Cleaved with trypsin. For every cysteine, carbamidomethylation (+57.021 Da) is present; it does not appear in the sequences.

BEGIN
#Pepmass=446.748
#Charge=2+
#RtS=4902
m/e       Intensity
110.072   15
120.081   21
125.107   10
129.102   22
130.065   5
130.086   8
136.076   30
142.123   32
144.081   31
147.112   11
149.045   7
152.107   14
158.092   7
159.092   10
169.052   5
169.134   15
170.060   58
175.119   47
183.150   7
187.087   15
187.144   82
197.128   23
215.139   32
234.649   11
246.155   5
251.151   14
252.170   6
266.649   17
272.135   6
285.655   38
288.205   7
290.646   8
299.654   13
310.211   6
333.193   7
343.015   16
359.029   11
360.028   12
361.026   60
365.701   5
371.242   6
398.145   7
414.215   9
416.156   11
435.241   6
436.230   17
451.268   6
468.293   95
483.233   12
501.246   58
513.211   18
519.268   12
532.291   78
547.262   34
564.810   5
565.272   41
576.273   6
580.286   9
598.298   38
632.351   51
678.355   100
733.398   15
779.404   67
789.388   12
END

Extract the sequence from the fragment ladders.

Since the precursor at m/z 446.748 has charge 2+, its neutral mass is 891.481 Da.

From a start of water plus a proton (19.018), the y ions read from the C-terminal end:
y1 175.119: +156.101 = R
y3 436.230: +261.111 = a gap that fits F + N (order open)
y4 565.272: +129.042 = maybe E
y5 678.355: +113.083 = L/I
y6 779.404: +101.049 = T
Step from the final y ion to the whole peptide (MH+): 113.08 = L/I

Sequence with mass gaps: LTL[gap 129.042][gap 261.111]R. Leu and Ile weigh the same, so both are written L.

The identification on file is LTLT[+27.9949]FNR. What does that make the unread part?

- T[+27.9949]: calculated 129.043, observed 129.042
- FN: calculated 261.111, observed 261.111
Its calculated mass is 891.481 Da, and the precursor gives 891.481.

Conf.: good
Peak labels:
120.081: imm(F)
158.092: y1-NH3
175.119: y1
187.144: a2
197.128: b2-H2O
215.139: b2
272.135: y2-NH3
310.211: b3-H2O
436.230: y3
547.262: y4-H2O
565.272: y4
678.355: y5
779.404: y6